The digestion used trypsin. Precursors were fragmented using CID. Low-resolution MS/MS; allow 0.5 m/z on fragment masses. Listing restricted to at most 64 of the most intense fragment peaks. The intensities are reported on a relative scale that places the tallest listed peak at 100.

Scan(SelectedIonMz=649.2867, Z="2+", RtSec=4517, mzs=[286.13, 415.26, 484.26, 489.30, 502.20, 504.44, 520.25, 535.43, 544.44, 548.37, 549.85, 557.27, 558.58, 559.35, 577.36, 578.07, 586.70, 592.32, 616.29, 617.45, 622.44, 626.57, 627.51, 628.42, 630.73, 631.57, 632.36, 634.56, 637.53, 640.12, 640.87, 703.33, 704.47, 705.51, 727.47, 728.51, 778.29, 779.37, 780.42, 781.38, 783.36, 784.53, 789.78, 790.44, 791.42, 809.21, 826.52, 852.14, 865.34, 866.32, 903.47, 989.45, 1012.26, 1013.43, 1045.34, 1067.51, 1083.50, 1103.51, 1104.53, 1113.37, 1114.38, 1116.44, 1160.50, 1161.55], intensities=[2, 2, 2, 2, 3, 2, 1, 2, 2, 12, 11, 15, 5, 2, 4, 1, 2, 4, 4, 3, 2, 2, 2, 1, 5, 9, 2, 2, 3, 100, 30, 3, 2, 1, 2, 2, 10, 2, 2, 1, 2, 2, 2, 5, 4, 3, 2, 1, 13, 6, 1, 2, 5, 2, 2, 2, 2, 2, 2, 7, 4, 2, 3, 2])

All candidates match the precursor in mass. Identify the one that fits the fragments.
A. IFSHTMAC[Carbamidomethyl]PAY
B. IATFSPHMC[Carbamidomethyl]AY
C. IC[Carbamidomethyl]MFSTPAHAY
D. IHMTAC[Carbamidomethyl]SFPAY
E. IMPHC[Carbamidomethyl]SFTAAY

Answer: B

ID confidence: secure, 99%
Annotated peaks:
415.26 → b4-H2O
502.20 → b5-H2O
548.37 → y9-H2O++
549.85 → b10-H2O++
557.27 → y9++
640.12 → p-H2O++
778.29 → y6
779.37 → y6 M+1
865.34 → y7
866.32 → y7 M+1
1012.26 → y8
1013.43 → y8 M+1
1113.37 → y9
1114.38 → y9 M+1
1116.44 → b10